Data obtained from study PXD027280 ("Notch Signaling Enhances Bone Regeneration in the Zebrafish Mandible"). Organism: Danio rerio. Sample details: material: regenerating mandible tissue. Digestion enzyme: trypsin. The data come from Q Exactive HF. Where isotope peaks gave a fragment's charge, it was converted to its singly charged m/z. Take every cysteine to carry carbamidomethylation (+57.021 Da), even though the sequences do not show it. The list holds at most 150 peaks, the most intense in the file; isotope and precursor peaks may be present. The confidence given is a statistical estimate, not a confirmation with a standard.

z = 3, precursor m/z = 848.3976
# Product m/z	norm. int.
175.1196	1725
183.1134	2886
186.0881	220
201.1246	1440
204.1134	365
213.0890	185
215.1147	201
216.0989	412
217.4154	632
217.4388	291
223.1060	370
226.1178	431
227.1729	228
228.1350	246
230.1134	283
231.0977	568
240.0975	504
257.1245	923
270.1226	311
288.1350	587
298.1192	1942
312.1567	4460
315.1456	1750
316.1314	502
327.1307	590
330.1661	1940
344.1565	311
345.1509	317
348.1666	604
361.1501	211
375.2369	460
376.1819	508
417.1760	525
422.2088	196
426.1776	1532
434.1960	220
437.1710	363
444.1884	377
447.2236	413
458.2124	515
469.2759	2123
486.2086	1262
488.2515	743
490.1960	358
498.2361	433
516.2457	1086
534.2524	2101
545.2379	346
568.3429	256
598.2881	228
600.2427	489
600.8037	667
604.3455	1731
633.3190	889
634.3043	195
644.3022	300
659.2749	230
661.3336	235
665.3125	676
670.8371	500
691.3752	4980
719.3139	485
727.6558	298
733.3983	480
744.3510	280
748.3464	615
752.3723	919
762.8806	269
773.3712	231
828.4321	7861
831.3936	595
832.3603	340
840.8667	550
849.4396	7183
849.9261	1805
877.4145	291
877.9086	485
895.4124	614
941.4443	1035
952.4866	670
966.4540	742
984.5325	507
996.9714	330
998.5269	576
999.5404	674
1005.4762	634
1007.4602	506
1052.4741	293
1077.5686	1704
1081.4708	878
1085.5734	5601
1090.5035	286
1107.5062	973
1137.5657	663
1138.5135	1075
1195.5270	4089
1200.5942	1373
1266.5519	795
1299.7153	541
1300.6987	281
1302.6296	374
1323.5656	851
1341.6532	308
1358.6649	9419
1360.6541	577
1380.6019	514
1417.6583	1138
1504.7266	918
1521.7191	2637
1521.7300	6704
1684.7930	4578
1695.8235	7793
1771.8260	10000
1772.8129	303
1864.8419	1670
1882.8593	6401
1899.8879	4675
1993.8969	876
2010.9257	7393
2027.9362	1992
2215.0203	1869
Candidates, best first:
1) VTEWQQSYYGTDSGIHSGATTVR	0.99
Mods: none
Elemental formula: C110H163N31O39
Calculated monoisotopic mass: 2542.1724 Da
Precursor error: -0.6 ppm
Matched intensity: 63%
Backbone bonds with an ion: 16 of 22
Taxon: Danio rerio
Order taken from the database: V1-T2, G10-T11, G14-I15, G18-T20, T21-V22
Peak assignments: 175.12 [y1] | 183.11 [b2-H2O] | 201.12 [b2] | 213.09 [int TE-H2O] | 216.10 [int QS] | 230.11 [int GAT] | 231.10 [int TE] | 257.12 [int QQ] | 288.14 [int EW-CO] | 298.12 [int EW-H2O] | 312.16 [b3-H2O] | 315.15 [int WQ] | 316.13 [int EW] | 330.17 [b3] | 344.16 [int QQS] | 375.24 [y3] | 417.18 [int TEW] | 426.18 [int EWQ-H2O] | 444.19 [int EWQ] | 488.25 [a4] | 498.24 [b4-H2O] | 516.25 [b4] | 545.24 [int TEWQ] | 600.80 [y12²⁺] | 604.35 [y6] | 644.30 [b5] | 670.84 [y14-H2O²⁺] | 691.38 [y7] | 752.37 [y15-H2O²⁺] | 828.43 [y8] | 877.41 [y17-H2O²⁺] | 877.91 [y17-NH3²⁺] | 941.44 [y18-H2O²⁺] | 998.53 [y10] | 1005.48 [y19-H2O²⁺] | 1085.57 [y11] | 1107.51 [y20²⁺] | 1200.59 [y12] | 1341.65 [y14-NH3] | 1358.66 [y14] | 1504.73 [y15-NH3] | 1521.73 [y15] | 1684.79 [y16] | 1771.83 [y17] | 1882.86 [y18-NH3] | 1899.89 [y18] | 2010.93 [y19-NH3] | 2027.94 [y19]